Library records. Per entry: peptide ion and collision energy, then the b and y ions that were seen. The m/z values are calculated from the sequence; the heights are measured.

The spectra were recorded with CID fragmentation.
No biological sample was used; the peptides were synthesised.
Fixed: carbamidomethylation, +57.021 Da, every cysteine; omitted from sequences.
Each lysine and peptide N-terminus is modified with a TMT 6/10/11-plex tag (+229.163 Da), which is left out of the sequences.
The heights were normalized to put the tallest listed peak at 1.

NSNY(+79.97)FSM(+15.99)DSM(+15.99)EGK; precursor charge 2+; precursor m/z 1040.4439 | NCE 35
-----
m_z=344.213; height=0.10; label=b1
m_z=376.276; height=0.07; label=y1
m_z=431.245; height=0.06; label=b2
m_z=433.297; height=0.36; label=y2
m_z=545.288; height=0.08; label=b3
m_z=562.340; height=0.10; label=y3
m_z=646.789; height=0.02; label=y9^2
m_z=709.375; height=0.06; label=y4
m_z=788.318; height=0.16; label=b4
m_z=796.407; height=1.00; label=y5
m_z=911.434; height=0.11; label=y6
m_z=935.386; height=0.21; label=b5
m_z=1022.418; height=0.80; label=b6
m_z=1058.470; height=0.04; label=y7
m_z=1145.502; height=0.12; label=y8
m_z=1169.454; height=0.06; label=b7
m_z=1284.481; height=0.76; label=b8
m_z=1292.570; height=0.09; label=y9
m_z=1371.513; height=0.02; label=b9
m_z=1518.548; height=0.02; label=b10
m_z=1535.600; height=0.03; label=y10
m_z=1647.591; height=0.12; label=b11
m_z=1649.643; height=0.05; label=y11
m_z=1704.612; height=0.03; label=b12
m_z=1736.675; height=0.06; label=y12
-----

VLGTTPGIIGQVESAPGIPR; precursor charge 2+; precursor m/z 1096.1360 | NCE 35
-----
m_z=329.239; height=0.07; label=b1
m_z=442.277; height=0.17; label=y4
m_z=499.344; height=0.12; label=b3
m_z=527.288; height=0.02; label=y10^2
m_z=539.330; height=0.23; label=y5
m_z=555.799; height=0.07; label=y11^2
m_z=600.392; height=0.22; label=b4
m_z=610.367; height=0.05; label=y6
m_z=612.341; height=0.02; label=y12^2
m_z=697.399; height=0.17; label=y7
m_z=701.440; height=0.33; label=b5
m_z=745.920; height=0.02; label=y15^2
m_z=796.444; height=0.01; label=y16^2
m_z=798.492; height=0.01; label=b6
m_z=826.442; height=0.08; label=y8
m_z=855.514; height=0.08; label=b7
m_z=925.510; height=0.06; label=y9
m_z=932.020; height=0.04; label=y19^2
m_z=968.598; height=0.17; label=b8
m_z=1053.569; height=0.04; label=y10
m_z=1081.682; height=0.09; label=b9
m_z=1110.590; height=0.24; label=y11
m_z=1138.703; height=0.02; label=b10
m_z=1223.674; height=0.26; label=y12
m_z=1266.762; height=0.06; label=b11
m_z=1336.758; height=0.02; label=y13
m_z=1365.830; height=0.04; label=b12
m_z=1393.780; height=0.05; label=y14
m_z=1490.833; height=1.00; label=y15
m_z=1494.873; height=0.09; label=b13
m_z=1581.905; height=0.04; label=b14
m_z=1591.880; height=0.16; label=y16
m_z=1652.942; height=0.13; label=b15
m_z=1692.928; height=0.09; label=y17
m_z=1749.949; height=0.25; label=y18
m_z=1863.033; height=0.20; label=y19
m_z=1920.100; height=0.06; label=b18
-----

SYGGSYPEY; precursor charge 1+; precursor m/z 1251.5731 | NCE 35
-----
m_z=408.177; height=0.03; label=y3
m_z=480.266; height=0.06; label=b2
m_z=537.287; height=0.08; label=b3
m_z=571.240; height=0.01; label=y4
m_z=594.308; height=0.13; label=b4
m_z=681.341; height=0.47; label=b5
m_z=844.404; height=1.00; label=b6
m_z=935.378; height=0.02; label=y8
m_z=941.457; height=0.03; label=b7
m_z=1070.499; height=0.43; label=b8
-----

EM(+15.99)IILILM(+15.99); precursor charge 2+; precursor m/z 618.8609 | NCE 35
-----
m_z=279.137; height=0.48; label=y2
m_z=392.221; height=0.19; label=y3
m_z=505.305; height=0.12; label=y4
m_z=506.248; height=0.05; label=b2
m_z=731.474; height=0.01; label=y6
m_z=732.416; height=0.15; label=b4
m_z=845.500; height=0.42; label=b5
m_z=958.584; height=1.00; label=b6
m_z=1071.669; height=0.51; label=b7
-----

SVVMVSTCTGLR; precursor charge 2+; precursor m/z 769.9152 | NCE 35
-----
m_z=288.203; height=0.01; label=y2
m_z=317.202; height=0.42; label=b1
m_z=345.224; height=0.04; label=y3
m_z=354.179; height=0.03; label=y6^2
m_z=416.271; height=0.77; label=b2
m_z=446.272; height=0.10; label=y4
m_z=447.229; height=0.04; label=y8^2
m_z=512.749; height=0.01; label=y9^2
m_z=515.339; height=0.73; label=b3
m_z=562.284; height=0.03; label=y10^2
m_z=606.303; height=0.19; label=y5
m_z=611.818; height=0.08; label=y11^2
m_z=646.380; height=0.85; label=b4
m_z=707.350; height=0.21; label=y6
m_z=745.448; height=0.73; label=b5
m_z=794.383; height=0.71; label=y7
m_z=832.480; height=0.27; label=b6
m_z=893.451; height=0.60; label=y8
m_z=933.528; height=0.14; label=b7
m_z=1024.491; height=1.00; label=y9
m_z=1093.558; height=0.08; label=b8
m_z=1123.560; height=0.88; label=y10
m_z=1194.606; height=0.14; label=b9
m_z=1222.628; height=0.37; label=y11
m_z=1251.627; height=0.12; label=b10
m_z=1364.712; height=0.19; label=b11
-----

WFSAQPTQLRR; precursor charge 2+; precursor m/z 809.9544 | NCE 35
-----
m_z=416.250; height=0.18; label=b1
m_z=563.318; height=0.12; label=b2
m_z=602.333; height=0.06; label=y10^2
m_z=650.350; height=0.12; label=b3
m_z=721.387; height=0.12; label=b4
m_z=722.899; height=0.48; label=b10^2
m_z=770.463; height=0.39; label=y6
m_z=849.446; height=0.42; label=b5
m_z=898.522; height=0.03; label=y7
m_z=946.498; height=0.03; label=b6
m_z=969.559; height=0.06; label=y8
m_z=1047.546; height=0.06; label=b7
m_z=1056.591; height=0.06; label=y9
m_z=1175.605; height=0.09; label=b8
m_z=1203.659; height=0.06; label=y10
m_z=1288.689; height=0.06; label=b9
m_z=1444.790; height=1.00; label=b10
-----

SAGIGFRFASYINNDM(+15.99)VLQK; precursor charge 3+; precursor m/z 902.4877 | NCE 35
-----
m_z=317.202; height=0.02; label=b1
m_z=376.276; height=0.14; label=y1
m_z=388.239; height=0.03; label=b2
m_z=445.261; height=0.04; label=b3
m_z=459.772; height=0.01; label=b7^2
m_z=489.778; height=0.02; label=y6^2
m_z=504.334; height=0.16; label=y2
m_z=533.306; height=0.05; label=b8^2
m_z=546.800; height=0.02; label=y7^2
m_z=558.345; height=0.06; label=b4
m_z=568.824; height=0.02; label=b9^2
m_z=603.821; height=0.02; label=y8^2
m_z=612.340; height=0.02; label=b10^2
m_z=615.366; height=0.04; label=b5
m_z=617.418; height=0.20; label=y3
m_z=660.363; height=0.03; label=y9^2
m_z=693.872; height=0.07; label=b11^2
m_z=716.487; height=0.10; label=y4
m_z=741.895; height=0.01; label=y10^2
m_z=750.414; height=0.15; label=b12^2
m_z=762.435; height=0.02; label=b6
m_z=807.435; height=0.17; label=b13^2
m_z=820.929; height=0.11; label=y12^2
m_z=863.522; height=0.16; label=y5
m_z=864.457; height=0.28; label=b14^2
m_z=894.464; height=0.03; label=y13^2
m_z=918.536; height=0.03; label=b7
m_z=921.970; height=1.00; label=b15^2
m_z=972.514; height=0.02; label=y14^2
m_z=978.549; height=0.06; label=y6
m_z=995.488; height=0.07; label=b16^2
m_z=1045.022; height=0.13; label=b17^2
m_z=1046.048; height=0.11; label=y15^2
m_z=1065.604; height=0.14; label=b8
m_z=1074.559; height=0.05; label=y16^2
m_z=1092.592; height=0.06; label=y7
m_z=1101.564; height=0.10; label=b18^2
m_z=1136.641; height=0.03; label=b9
m_z=1159.612; height=0.04; label=y18^2
m_z=1165.594; height=0.08; label=b19^2
m_z=1195.130; height=0.03; label=y19^2
m_z=1206.635; height=0.17; label=y8
m_z=1223.673; height=0.02; label=b10
m_z=1319.719; height=0.01; label=y9
m_z=1386.737; height=0.02; label=b11
m_z=1482.782; height=0.02; label=y10
m_z=1499.821; height=0.02; label=b12
m_z=1613.864; height=0.02; label=b13
m_z=1640.852; height=0.01; label=y12
-----

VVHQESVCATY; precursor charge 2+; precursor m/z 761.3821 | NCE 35
-----
m_z=283.129; height=0.04; label=y2
m_z=329.239; height=0.04; label=b1
m_z=411.737; height=0.11; label=b5^2
m_z=428.307; height=0.07; label=b2
m_z=455.253; height=0.13; label=b6^2
m_z=504.787; height=0.19; label=b7^2
m_z=514.197; height=0.13; label=y4
m_z=565.366; height=0.17; label=b3
m_z=584.803; height=0.87; label=b8^2
m_z=613.265; height=0.04; label=y5
m_z=620.321; height=1.00; label=b9^2
m_z=670.845; height=1.00; label=b10^2
m_z=693.424; height=0.11; label=b4
m_z=700.297; height=0.04; label=y6
m_z=822.467; height=0.20; label=b5
m_z=829.340; height=0.04; label=y7
m_z=909.499; height=0.11; label=b6
m_z=957.398; height=0.06; label=y8
m_z=1008.568; height=0.59; label=b7
m_z=1094.457; height=0.06; label=y9
m_z=1168.598; height=0.06; label=b8
m_z=1193.526; height=0.02; label=y10
m_z=1239.635; height=0.06; label=b9
-----

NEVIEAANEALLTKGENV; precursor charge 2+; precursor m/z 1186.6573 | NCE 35
-----
m_z=344.213; height=0.07; label=b1
m_z=473.256; height=0.55; label=b2
m_z=572.324; height=0.67; label=b3
m_z=685.408; height=0.59; label=b4
m_z=775.451; height=0.33; label=y5
m_z=814.451; height=0.90; label=b5
m_z=844.457; height=0.02; label=y14^2
m_z=876.499; height=0.83; label=y6
m_z=885.488; height=0.69; label=b6
m_z=900.999; height=0.02; label=y15^2
m_z=950.533; height=0.05; label=y16^2
m_z=956.525; height=0.66; label=b7
m_z=978.064; height=0.50; label=b14^2
m_z=989.583; height=0.62; label=y7
m_z=1006.575; height=0.38; label=b15^2
m_z=1015.054; height=0.03; label=y17^2
m_z=1070.568; height=0.83; label=b8
m_z=1102.667; height=0.36; label=y8
m_z=1128.118; height=1.00; label=b17^2
m_z=1173.704; height=0.29; label=y9
m_z=1199.611; height=0.31; label=b9
m_z=1270.648; height=0.45; label=b10
m_z=1302.747; height=0.21; label=y10
m_z=1383.732; height=0.50; label=b11
m_z=1416.790; height=0.48; label=y11
m_z=1487.827; height=0.43; label=y12
m_z=1496.816; height=0.40; label=b12
m_z=1558.864; height=0.50; label=y13
m_z=1597.864; height=0.05; label=b13
m_z=1687.906; height=0.36; label=y14
m_z=1800.990; height=0.28; label=y15
m_z=1900.059; height=0.12; label=y16
-----

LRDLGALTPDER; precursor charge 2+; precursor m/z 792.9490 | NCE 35
-----
m_z=304.162; height=0.52; label=y2
m_z=499.355; height=0.08; label=b2
m_z=516.241; height=0.16; label=y4
m_z=614.382; height=0.20; label=b3
m_z=621.826; height=0.08; label=y11^2
m_z=641.372; height=0.12; label=b10^2
m_z=705.893; height=0.08; label=b11^2
m_z=727.466; height=0.04; label=b4
m_z=968.609; height=0.04; label=b7
m_z=971.516; height=0.24; label=y9
m_z=1069.657; height=0.12; label=b8
m_z=1086.543; height=0.08; label=y10
m_z=1281.736; height=1.00; label=b10
m_z=1410.779; height=0.12; label=b11
-----

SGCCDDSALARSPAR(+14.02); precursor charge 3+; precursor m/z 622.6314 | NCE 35
-----
m_z=189.135; height=0.04; label=y1
m_z=300.682; height=0.01; label=y5^2
m_z=317.202; height=0.02; label=b1
m_z=336.201; height=0.01; label=y6^2
m_z=357.224; height=0.02; label=y3
m_z=374.224; height=0.02; label=b2
m_z=392.743; height=0.01; label=y7^2
m_z=444.257; height=0.07; label=y4
m_z=471.778; height=1.00; label=y9^2
m_z=529.291; height=0.42; label=y10^2
m_z=534.254; height=0.06; label=b3
m_z=586.805; height=0.04; label=y11^2
m_z=600.358; height=0.01; label=y5
m_z=666.820; height=0.01; label=y12^2
m_z=671.395; height=0.02; label=y6
m_z=694.285; height=0.02; label=b4
m_z=711.819; height=0.03; label=b11^2
m_z=746.835; height=0.01; label=y13^2
m_z=755.335; height=0.06; label=b12^2
m_z=775.346; height=0.01; label=y14^2
m_z=809.312; height=0.15; label=b5
m_z=855.516; height=0.24; label=y8
m_z=924.339; height=0.18; label=b6
m_z=1082.408; height=0.02; label=b8
-----

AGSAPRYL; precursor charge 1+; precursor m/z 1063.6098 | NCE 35
-----
m_z=301.207; height=0.03; label=b1
m_z=358.229; height=0.08; label=b2
m_z=445.261; height=0.49; label=b3
m_z=516.298; height=1.00; label=b4
m_z=548.319; height=0.48; label=y4
m_z=613.351; height=0.05; label=b5
m_z=619.356; height=0.20; label=y5
m_z=706.388; height=0.07; label=y6
m_z=763.410; height=0.11; label=y7
m_z=769.452; height=0.81; label=b6
m_z=932.515; height=0.44; label=b7
-----